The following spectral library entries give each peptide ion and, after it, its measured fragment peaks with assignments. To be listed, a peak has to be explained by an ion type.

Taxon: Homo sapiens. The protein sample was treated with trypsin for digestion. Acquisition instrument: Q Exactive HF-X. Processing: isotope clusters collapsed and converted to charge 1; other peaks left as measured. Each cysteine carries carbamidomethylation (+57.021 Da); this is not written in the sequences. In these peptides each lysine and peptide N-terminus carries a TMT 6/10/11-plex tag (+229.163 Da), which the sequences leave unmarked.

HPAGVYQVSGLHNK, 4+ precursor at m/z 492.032
101.07 0.052 [imm Q]
110.07 0.298 [imm H]
136.08 0.594 [imm Y]
141.10 0.058 [internal-PA-28]
169.10 0.063 [internal-PA]
200.14 0.050 [internal-QV-28]
226.12 0.109 [internal-PAG]
228.13 0.035 [internal-QV]
230.17 0.579 [cleaved tag]
232.64 0.058 [b2(2+)]
252.11 0.030 [internal-HN]
292.13 0.200 [internal-YQ]
339.23 0.168 [a1]
367.23 1.000 [b1]
376.28 0.318 [y1]
391.20 0.030 [internal-VYQ]
473.29 0.039 [y2-17]
490.32 0.460 [y2]
507.32 0.324 [a3]
535.32 0.201 [b3]
547.32 0.031 [y8-18(2+)]
592.34 0.679 [b4]
610.35 0.029 [y3-17]
627.38 0.571 [y3]
663.41 0.213 [a5]
691.41 0.216 [b5]
740.46 0.062 [y4]
797.48 0.118 [y5]
854.47 0.052 [b6]
884.51 0.334 [y6]
983.59 0.249 [y7]
1094.62 0.134 [y8-17]
1274.70 0.051 [y9]
Certainty: 99%